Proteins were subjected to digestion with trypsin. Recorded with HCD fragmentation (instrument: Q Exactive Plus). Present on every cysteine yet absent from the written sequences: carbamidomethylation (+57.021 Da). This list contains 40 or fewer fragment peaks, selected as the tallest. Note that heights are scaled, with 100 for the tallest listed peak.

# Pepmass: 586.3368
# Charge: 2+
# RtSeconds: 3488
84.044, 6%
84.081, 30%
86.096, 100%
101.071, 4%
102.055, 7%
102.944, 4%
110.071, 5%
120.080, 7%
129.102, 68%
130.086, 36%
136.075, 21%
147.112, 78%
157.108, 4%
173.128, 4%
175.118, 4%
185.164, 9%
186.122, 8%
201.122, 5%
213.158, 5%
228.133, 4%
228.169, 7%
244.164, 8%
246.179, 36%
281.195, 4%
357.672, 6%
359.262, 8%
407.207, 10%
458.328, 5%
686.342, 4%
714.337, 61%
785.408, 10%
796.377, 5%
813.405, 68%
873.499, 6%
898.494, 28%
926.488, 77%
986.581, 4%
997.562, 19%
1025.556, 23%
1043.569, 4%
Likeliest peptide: RGELEQ[Deamidated]VLVK - 0.75 or anything else - 0.25
Observed mass: 1170.659 Da
Annotation:
E-H2O immonium: 84.044
K-NH3 immonium: 84.081
L/I immonium: 86.096
E immonium: 102.055
y1-H2O+: 129.102
y1-NH3+: 130.086
y1+: 147.112
int. VL-CO: 185.164
int. VL: 213.158
y2-H2O+: 228.169
y2+: 246.179
b6++: 357.672
y3+: 359.262
b7++: 407.207
y4+: 458.328
a6+: 686.342
b6+: 714.337
a7+: 785.408
b7-NH3+: 796.377
b7+: 813.405
a8+: 898.494
b8+: 926.488
a9+: 997.562
b9+: 1025.556